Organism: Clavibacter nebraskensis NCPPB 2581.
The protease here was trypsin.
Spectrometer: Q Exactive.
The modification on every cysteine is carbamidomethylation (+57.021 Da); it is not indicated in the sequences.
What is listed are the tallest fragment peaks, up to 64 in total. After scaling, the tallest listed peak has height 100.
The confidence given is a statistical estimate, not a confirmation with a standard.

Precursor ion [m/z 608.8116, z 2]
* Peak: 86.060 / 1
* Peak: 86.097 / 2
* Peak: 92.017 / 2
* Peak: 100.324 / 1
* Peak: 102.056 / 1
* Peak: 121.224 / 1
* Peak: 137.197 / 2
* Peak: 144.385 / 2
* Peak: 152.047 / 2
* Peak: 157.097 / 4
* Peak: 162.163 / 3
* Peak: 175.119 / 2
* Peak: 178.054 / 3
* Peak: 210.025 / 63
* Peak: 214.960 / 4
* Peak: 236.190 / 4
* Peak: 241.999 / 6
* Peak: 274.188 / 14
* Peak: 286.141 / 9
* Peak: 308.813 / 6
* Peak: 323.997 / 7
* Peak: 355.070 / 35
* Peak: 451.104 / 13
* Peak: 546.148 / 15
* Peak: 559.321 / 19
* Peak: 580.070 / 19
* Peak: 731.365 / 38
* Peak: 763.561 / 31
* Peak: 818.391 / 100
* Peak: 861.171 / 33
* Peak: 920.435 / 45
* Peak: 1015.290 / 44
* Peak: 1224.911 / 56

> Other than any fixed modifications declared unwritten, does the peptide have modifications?
No reportable modification.

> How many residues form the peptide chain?
Number of residues: 12.

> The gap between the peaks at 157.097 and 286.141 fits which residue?
The residue mass of glutamate (E) is 129.043, which matches the gap of 129.044.

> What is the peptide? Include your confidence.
{"VGELSGDAVDVR": 0.99}

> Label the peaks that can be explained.
y(8) = 818.39, y(7) = 731.37, y(5) = 559.32, y(2) = 274.19, b(3) = 286.14, b(2) = 157.10, y(1) = 175.12, imm(L/I) = 86.10, imm(E) = 102.06

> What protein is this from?
Hypothetical secreted protein (wcoK, A0AAI8ZGU7), residues 124 to 135.

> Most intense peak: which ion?
The m/z 818.391 peak is y(8), meaning the last 8 residues (SGDAVDVR), charge 1+.

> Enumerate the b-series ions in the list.
b2 and b3.